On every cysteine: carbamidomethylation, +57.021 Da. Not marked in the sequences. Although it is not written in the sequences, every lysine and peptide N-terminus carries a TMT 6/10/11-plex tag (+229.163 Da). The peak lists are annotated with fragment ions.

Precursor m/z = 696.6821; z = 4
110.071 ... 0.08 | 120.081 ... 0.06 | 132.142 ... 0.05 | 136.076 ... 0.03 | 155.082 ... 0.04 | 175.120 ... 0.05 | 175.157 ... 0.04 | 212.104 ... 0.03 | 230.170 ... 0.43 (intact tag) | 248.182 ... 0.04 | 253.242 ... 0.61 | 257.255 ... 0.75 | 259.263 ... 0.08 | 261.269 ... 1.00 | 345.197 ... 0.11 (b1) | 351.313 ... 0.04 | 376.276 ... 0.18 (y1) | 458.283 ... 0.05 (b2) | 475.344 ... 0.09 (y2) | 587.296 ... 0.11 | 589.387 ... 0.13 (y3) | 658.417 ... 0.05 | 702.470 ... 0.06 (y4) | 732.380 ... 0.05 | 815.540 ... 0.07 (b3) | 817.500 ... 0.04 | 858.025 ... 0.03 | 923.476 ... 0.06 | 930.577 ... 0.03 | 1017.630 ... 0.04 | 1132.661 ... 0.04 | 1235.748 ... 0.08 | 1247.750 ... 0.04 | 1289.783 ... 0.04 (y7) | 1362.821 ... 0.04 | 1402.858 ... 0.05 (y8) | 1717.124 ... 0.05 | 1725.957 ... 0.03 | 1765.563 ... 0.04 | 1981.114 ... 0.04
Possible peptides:
  DLKPENLLLDDKLNVK	confident, 99%
Mods: only the fixed ones; Precursor mass error: +0.5 ppm; From protein: non-specific serine/threonine protein kinase (MGAL_10B087898, A0A8B6FYR4); Location: 140-155; Precursor neutral mass: 2782.699 Da

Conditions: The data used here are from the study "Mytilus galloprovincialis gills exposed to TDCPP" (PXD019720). Taxon: Mytilus galloprovincialis. Recorded for this sample: run type: fraction series; material: gills; mixed conditions: control, solvent control (acetone) and TDCPP 10 µg/L at 7 and 28 days; extract: high pH reversed-phase peptide fraction; fraction: fraction 6. The sample was digested using trypsin. The mass spectrometer was LTQ Orbitrap Elite.